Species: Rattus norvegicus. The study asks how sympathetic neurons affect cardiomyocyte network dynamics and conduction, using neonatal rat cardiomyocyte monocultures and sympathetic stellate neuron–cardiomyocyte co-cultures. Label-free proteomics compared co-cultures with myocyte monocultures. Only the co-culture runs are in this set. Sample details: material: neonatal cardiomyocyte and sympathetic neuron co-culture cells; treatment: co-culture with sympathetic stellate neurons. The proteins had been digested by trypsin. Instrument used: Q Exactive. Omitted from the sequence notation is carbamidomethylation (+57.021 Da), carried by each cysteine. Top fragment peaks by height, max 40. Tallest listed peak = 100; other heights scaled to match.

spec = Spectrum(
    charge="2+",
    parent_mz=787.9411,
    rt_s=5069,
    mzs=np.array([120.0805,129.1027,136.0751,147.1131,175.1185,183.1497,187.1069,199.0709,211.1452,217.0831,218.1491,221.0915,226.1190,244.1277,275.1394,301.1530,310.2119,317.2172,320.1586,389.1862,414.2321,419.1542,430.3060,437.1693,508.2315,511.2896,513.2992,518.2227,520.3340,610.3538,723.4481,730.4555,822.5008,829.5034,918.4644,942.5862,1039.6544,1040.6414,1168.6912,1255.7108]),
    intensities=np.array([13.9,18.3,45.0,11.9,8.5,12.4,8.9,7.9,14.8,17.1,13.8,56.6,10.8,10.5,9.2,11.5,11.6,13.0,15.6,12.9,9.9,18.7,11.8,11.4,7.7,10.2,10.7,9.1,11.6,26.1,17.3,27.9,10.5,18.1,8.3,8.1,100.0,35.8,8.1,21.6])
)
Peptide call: YGVSEPLVSNVIVAK
Confidence in the match: secure, 99%
Next best: n/a
Elemental formula: C72H119N17O22
Calculated mass: 1573.8716 Da
Share of listed intensity explained: 77%
Bonds covered: 11 of 14
Protein match: Titin (Ttn, A0A8I5ZUN3)
Location: 28062-28076
Species: Rattus norvegicus
Ions assigned:
129.10 y1-H2O
136.08 immonium Y
147.11 y1
183.15 internal PL-CO
187.11 internal VS
199.07 internal SE-H2O
211.15 internal PL
217.08 internal SE
218.15 y2
221.09 b2
226.12 internal GVS-H2O
244.13 internal GVS
310.21 internal PLV
317.22 y3
320.16 b3
389.19 b4-H2O
414.23 internal LVSN
430.31 y4
511.29 internal PLVSN
518.22 b5-H2O
520.33 y10++
610.35 internal PLVSNV
730.46 y7
829.50 y8
942.59 y9
1039.65 y10
1168.69 y11
1255.71 y12